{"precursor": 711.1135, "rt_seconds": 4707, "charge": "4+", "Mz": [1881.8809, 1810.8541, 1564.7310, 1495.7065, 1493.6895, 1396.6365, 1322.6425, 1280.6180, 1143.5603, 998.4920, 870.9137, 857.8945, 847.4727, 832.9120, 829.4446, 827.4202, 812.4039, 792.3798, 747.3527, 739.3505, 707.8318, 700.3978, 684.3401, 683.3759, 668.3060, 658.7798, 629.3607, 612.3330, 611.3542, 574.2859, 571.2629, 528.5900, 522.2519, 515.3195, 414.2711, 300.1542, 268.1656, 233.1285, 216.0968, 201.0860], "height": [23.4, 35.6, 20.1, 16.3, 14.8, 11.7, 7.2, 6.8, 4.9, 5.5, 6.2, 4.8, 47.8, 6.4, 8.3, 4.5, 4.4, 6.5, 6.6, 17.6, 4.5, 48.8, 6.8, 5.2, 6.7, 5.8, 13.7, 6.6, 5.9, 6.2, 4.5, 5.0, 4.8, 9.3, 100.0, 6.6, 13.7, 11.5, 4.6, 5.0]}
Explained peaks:
y4 414.2711
y5 515.3195
y6 629.3607
y7 700.3978
y8 847.4727
b8 739.3505
b12 1143.5603
b13 1280.6180
b15 1495.7065
b18 1810.8541
b19 1881.8809
y6-18 611.3542
y6-17 612.3330
y7-17 683.3759
b16-18 1564.7310
internal EA 201.0860
internal SQ 216.0968
internal PGL 268.1656
internal VEA 300.1542
Proposed peptides:
- APYGGGVHGALYHSQSVEALFANTPGLK (good)
Calculated monoisotopic mass: 2840.4246 Da
Precursor mass error: +0.1 ppm
Share of listed intensity explained: 73%
Bond coverage: 11 of 27
Species: Priestia megaterium
Measured neutral mass: 2840.425 Da
Residues the ladder does not order: A1-H8, G9-Y12, S14-Q15, S16-E18, P25-K28

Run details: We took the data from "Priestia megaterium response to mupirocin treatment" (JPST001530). Species of origin: Priestia megaterium NBRC 15308 = ATCC 14581. Recorded for this sample: strain: NBRC 15308 (ATCC 14581). The protease used was trypsin. For these measurements the instrument was Q Exactive.